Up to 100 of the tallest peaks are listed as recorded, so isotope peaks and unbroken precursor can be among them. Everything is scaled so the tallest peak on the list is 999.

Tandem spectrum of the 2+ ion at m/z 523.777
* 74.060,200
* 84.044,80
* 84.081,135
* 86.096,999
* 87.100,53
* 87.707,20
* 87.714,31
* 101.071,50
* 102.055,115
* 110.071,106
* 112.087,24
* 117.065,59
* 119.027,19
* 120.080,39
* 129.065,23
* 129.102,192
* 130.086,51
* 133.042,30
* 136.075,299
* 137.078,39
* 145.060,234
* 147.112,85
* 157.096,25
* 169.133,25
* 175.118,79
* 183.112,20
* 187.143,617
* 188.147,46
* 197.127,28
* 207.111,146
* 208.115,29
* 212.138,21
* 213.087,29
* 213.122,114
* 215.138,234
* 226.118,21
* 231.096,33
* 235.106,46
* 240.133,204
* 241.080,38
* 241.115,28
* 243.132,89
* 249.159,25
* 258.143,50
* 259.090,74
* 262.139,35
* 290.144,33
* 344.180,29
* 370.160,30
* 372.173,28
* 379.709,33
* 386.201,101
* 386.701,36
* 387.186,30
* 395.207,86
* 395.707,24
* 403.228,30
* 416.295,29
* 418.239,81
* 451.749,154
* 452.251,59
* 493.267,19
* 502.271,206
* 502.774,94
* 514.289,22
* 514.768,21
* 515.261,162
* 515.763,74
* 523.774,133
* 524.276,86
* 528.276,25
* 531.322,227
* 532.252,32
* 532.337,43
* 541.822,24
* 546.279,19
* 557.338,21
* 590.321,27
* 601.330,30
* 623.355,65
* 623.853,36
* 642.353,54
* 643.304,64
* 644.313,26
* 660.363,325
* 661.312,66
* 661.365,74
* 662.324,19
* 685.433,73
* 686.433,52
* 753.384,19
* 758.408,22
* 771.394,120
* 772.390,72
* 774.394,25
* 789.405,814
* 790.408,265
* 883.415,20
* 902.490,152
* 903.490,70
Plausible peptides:
1. KEKQQEEK [0.99]
Modifications: none
Share of listed intensity explained: 34%
Cleavages seen: 5 of 7
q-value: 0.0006
Assigned peaks:
* 789.405 = y6
* 790.408 = y6 isotope
* 240.133 = b2-H2O
* 129.102 = y1-H2O
* 515.261 = precursor-NH3++
* 84.081 = imm(K-NH3)
* 523.774 = precursor++
* 771.394 = b6
* 102.055 = imm(E)
* 386.201 = b6++
* 524.276 = precursor++ isotope
* 395.207 = y6++
* 147.112 = y1
* 84.044 = imm(E-H2O)
* 515.763 = precursor-NH3++ isotope
* 661.312 = y5
* 643.304 = y5-H2O
* 642.353 = b5
* 130.086 = y1-NH3
* 101.071 = imm(Q)
* 258.143 = b2
* 386.701 = b6++ isotope
* 387.186 = y3-H2O
* 241.115 = b2-NH3
* 644.313 = y5-H2O isotope
* 395.707 = y6++ isotope
* 514.768 = precursor-H2O++
* 883.415 = b7-NH3
* 753.384 = b6-H2O

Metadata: The biological source of the sample is Homo sapiens. Recorded for this sample: material: urine; time: within 72 hours of birth; extract: MStern Blotting tryptic digest. enzyme=trypsin. Instrument: Q Exactive (fragmentation by HCD).